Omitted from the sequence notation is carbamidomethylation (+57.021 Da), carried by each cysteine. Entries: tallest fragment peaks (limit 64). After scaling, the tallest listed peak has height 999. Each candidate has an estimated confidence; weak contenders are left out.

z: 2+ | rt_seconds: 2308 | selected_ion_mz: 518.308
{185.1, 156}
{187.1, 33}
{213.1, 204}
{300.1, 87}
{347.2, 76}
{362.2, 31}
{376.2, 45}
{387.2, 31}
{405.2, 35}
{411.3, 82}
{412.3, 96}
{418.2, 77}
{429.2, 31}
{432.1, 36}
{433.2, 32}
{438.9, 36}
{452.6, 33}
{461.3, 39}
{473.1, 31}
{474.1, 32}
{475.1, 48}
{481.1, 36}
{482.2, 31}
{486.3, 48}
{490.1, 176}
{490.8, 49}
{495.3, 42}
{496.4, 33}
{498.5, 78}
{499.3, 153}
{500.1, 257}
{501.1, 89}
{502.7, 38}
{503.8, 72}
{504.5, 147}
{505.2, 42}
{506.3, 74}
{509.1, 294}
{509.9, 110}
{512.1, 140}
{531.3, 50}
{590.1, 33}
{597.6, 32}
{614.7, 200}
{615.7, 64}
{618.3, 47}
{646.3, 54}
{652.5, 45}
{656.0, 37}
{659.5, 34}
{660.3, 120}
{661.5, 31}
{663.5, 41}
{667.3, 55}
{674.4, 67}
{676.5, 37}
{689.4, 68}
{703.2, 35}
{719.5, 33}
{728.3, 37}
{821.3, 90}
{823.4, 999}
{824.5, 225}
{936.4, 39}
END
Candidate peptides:
- VLYELASLK: 99%
Mods: none
Calculated monoisotopic mass: 1034.6012 Da
Explained intensity: 45%
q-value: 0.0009
Measured neutral mass: 1034.601 Da
Residues the ladder does not order: S7-K9
Fragment assignments: 185.1 -> a(2)+ | 213.1 -> b(2)+ | 347.2 -> y(3)+ | 376.2 -> b(3)+ | 412.3 -> y(7)++ | 418.2 -> y(4)+ | 505.2 -> b(4)+ | 509.1 -> p-H2O++ | 531.3 -> y(5)+ | 618.3 -> b(5)+ | 660.3 -> y(6)+ | 661.5 -> y(6)+ isotope | 689.4 -> b(6)+ | 823.4 -> y(7)+ | 824.5 -> y(7)+ isotope | 936.4 -> y(8)+

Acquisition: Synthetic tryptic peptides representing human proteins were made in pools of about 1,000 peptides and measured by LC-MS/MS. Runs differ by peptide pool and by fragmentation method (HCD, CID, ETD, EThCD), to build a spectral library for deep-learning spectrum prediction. The sample: run type: standard; material: synthetic tryptic peptide pool. Note that the data were acquired on Orbitrap Fusion ETD with CID fragmentation. MS2 resolution: low (0.5 m/z tolerance). The sample consists of synthetic peptides.